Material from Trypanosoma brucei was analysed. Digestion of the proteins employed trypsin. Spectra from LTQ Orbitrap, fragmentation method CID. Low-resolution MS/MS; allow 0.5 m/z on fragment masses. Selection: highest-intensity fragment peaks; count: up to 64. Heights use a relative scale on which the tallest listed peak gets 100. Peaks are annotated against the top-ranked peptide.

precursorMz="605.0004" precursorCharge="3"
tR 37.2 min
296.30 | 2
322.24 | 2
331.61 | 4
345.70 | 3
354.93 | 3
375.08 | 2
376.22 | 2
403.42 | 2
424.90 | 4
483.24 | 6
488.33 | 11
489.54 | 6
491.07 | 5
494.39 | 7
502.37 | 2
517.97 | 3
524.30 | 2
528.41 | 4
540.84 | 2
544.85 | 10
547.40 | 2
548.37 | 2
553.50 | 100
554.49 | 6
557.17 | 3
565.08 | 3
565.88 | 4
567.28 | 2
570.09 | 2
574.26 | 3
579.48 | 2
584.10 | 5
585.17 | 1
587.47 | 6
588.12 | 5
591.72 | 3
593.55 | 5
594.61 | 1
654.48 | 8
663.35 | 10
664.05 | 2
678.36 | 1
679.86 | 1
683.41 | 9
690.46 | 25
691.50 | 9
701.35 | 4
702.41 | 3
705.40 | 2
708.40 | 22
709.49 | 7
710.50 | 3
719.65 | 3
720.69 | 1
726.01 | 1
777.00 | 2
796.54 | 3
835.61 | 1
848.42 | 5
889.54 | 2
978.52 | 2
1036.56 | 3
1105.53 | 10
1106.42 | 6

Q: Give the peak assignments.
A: y5 = 488.33, y6 +V = 587.47, y7 +N = 701.35, y8 +F = 848.42, y8++ = 424.90, y10 +PC[Carbamidomethyl] = 1105.53, y10++ = 553.50, b6 = 708.40, b8++ +PC[Carbamidomethyl] = 483.24, b11++ +FNV = 663.35, y7-H2O = 683.41, b4-H2O = 494.39, b6-H2O = 690.46, b6-H2O isotope = 691.50, b6 isotope = 709.49, y10 isotope = 1106.42

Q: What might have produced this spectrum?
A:
* ELRLPVPC[Carbamidomethyl]FNVINGGK: 99%

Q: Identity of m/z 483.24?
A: m/z 483.24 corresponds to b8++, i.e. the first 8 residues (ELRLPVPC), charge 2+.

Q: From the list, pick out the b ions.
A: b6, b8 and b11.

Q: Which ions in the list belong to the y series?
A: y5, y6, y7, y8 and y10.